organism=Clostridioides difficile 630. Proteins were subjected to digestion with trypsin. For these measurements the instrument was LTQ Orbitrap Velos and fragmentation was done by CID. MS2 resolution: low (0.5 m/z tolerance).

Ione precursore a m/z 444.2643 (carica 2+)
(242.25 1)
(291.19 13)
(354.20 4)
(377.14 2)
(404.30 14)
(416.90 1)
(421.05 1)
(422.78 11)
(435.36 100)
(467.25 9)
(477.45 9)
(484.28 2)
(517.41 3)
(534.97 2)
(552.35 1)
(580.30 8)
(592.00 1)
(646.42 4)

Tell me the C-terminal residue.
Residue: lysine (K).

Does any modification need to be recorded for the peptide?
Nope.

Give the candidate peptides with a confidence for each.
QLEIISGK
Confidence in the match: very high, 99%

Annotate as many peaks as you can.
y3+ at 291.19, y4+ at 404.30, y5+ at 517.41, y6+ at 646.42, b4+ at 484.28, b3-NH3+ at 354.20, b4-NH3+ at 467.25, b5-NH3+ at 580.30, precursor-H2O++ at 435.36